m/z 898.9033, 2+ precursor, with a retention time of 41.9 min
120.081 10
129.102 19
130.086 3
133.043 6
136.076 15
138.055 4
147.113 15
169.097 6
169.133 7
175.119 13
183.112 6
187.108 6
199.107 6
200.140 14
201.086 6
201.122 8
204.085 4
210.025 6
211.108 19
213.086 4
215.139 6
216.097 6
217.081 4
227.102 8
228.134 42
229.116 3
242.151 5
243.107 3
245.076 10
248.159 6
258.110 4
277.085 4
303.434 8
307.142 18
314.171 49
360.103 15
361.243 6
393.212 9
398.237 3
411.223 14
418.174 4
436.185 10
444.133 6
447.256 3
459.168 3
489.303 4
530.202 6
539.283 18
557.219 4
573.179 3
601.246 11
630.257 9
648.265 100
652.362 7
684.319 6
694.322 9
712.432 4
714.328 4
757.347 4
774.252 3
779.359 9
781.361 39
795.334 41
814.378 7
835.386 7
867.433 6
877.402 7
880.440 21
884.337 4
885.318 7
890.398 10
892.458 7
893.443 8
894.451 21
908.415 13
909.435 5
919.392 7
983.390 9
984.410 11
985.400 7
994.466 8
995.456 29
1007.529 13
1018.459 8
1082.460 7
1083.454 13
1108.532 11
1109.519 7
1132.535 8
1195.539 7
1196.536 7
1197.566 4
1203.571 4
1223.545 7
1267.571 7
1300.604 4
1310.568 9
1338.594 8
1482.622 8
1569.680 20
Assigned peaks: 147.113: y1, 307.142: y2, 436.185: y3, 648.265: y5, 795.334: y6, 908.415: y7, 995.456: y8, 1108.532: y9, 1569.680: y14, 228.134: b2, 129.102: y1-H2O, 130.086: y1-NH3, 418.174: y3-H2O, 630.257: y5-H2O, 211.108: b2-NH3, 557.219: b6-NH3, 200.140: a2, 120.081: F immonium, 133.043: C(cam) immonium
Interpretation: VQSGDSDLSLFPDEC[Carbamidomethyl]K, 99%
Mods: carbamidomethylation on C15
Elemental formula: C75H117N19O30S
Precursor mass error: -0.8 ppm
Matched intensity: 37%
Bond coverage: 9 of 15
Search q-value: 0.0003
Residues the ladder does not order: V1-Q2, S3-D7, P12-D13

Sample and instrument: Protein digestion was performed with trypsin. Fragmentation mode: HCD.